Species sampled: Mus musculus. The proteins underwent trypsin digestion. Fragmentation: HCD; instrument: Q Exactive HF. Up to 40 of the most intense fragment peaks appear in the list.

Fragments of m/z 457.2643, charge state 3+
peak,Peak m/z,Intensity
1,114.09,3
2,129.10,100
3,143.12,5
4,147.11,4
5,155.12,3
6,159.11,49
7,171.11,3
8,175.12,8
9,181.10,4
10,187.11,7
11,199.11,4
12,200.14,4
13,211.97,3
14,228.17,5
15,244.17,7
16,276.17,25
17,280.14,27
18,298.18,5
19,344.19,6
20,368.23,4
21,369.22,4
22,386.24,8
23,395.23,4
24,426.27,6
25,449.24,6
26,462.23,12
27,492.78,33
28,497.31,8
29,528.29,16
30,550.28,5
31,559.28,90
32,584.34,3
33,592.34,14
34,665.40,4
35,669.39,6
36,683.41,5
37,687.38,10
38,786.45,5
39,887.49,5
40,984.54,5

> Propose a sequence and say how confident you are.
SVKAPTVKPGETR
Reliability: confident, 99%
Lower-ranked matches: none found

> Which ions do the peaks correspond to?
159.11: a2
171.11: internal PT-CO
175.12: y1
181.10: internal PT-H2O
187.11: b2
199.11: internal PT
200.14: internal KA
228.17: internal VK
276.17: y2
280.14: y5++
298.18: b3-NH3
344.19: y6++
368.23: b4-H2O
369.22: b4-NH3
386.24: b4
395.23: y11+++
426.27: internal PTVK
462.23: y4
492.78: y9++
528.29: y10++
559.28: y5
584.34: b6
592.34: y11++
665.40: b7-H2O
683.41: b7
687.38: y6
786.45: y7
887.49: y8
984.54: y9